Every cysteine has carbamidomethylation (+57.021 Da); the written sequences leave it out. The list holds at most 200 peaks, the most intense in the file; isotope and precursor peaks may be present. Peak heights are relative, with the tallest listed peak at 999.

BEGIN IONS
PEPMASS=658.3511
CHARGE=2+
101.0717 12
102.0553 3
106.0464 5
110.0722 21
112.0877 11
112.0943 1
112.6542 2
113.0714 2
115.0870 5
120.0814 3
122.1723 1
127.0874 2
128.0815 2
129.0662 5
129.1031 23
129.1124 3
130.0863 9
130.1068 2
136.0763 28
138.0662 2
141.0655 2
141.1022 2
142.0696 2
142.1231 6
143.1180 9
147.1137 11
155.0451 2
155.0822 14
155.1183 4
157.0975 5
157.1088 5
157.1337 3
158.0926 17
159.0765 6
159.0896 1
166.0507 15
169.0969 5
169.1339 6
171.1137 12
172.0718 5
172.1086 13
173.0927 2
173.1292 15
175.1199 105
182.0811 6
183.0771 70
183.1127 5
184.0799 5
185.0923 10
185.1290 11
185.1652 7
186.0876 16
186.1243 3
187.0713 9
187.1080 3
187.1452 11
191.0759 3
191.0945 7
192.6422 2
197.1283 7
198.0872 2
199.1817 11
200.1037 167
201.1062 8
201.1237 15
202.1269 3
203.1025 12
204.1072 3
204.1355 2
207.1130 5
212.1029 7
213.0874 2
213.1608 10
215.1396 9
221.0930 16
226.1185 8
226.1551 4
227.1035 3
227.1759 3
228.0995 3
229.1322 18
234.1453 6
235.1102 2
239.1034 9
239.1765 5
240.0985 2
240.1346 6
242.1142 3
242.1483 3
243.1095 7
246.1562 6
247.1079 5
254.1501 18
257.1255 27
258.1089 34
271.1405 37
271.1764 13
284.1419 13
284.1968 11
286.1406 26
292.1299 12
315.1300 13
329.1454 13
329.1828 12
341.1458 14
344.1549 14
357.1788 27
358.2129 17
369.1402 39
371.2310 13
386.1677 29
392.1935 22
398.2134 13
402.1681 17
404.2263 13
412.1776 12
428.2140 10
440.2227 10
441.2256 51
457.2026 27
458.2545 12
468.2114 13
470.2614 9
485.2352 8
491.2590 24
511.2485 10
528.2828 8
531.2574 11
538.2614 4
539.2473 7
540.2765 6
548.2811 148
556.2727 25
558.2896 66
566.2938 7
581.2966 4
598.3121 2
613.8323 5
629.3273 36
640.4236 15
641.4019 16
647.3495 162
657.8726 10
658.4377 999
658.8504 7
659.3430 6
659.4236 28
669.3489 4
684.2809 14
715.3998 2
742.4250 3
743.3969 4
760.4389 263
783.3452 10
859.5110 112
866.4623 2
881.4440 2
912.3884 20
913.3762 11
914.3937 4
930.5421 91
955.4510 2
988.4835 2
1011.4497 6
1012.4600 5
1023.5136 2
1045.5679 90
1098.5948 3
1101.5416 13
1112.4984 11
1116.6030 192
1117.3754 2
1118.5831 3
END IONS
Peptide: AQADAVIVGSGTAR (confidence 99%)
Modified residues: none
Chemical formula: C54H94N18O20
Precursor mass error: -1.2 ppm
Matched intensity: 48%
Cleavages seen: 11 of 13
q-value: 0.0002
Measured neutral mass: 1314.688 Da
Peaks accounted for: 101.0717 -> immonium Q | 112.0877 -> immonium R-NH3 | 129.1031 -> int(VG-CO) | 129.1124 -> immonium R | 130.1068 -> int(VG-CO) M+1 | 141.0655 -> int(GT-H2O) | 143.1180 -> int(AV-CO) | 155.0822 -> int(TA-H2O) | 157.0975 -> int(VG) | 157.1088 -> y1-H2O | 158.0926 -> y1-NH3 | 159.0765 -> int(GT) | 171.1137 -> int(AV) | 172.1086 -> a2 | 173.0927 -> int(TA) | 175.1199 -> y1 | 183.0771 -> b2-NH3 | 184.0799 -> b2-NH3 M+1 | 185.1652 -> int(VI-CO) | 187.0713 -> int(AD) | 200.1037 -> b2 | 201.1062 -> b2 M+1 | 213.1608 -> int(VI) | 229.1322 -> y2-NH3 | 246.1562 -> y2 | 258.1089 -> int(ADA) | 271.1405 -> b3 | 284.1968 -> int(AVI) | 286.1406 -> int(DAV) | 315.1300 -> int(QAD) | 357.1788 -> int(ADAV) | 369.1402 -> b4-NH3 | 386.1677 -> b4 | 404.2263 -> y4 | 457.2026 -> b5 | 491.2590 -> y5 | 528.2828 -> a6 | 531.2574 -> y6-NH3 | 538.2614 -> b6-H2O | 539.2473 -> b6-NH3 | 548.2811 -> y6 | 556.2727 -> b6 | 613.8323 -> y13-H2O++ | 647.3495 -> y7 | 742.4250 -> y8-H2O | 760.4389 -> y8 | 859.5110 -> y9 | 930.5421 -> y10 | 1045.5679 -> y11 | 1098.5948 -> y12-H2O | 1116.6030 -> y12

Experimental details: Derived from Streptomyces rimosus subsp. rimosus. Conditions of this sample: material: cells. enzyme=trypsin. Source instrument: Q Exactive HF. Where isotope peaks gave a fragment's charge, it was converted to its singly charged m/z.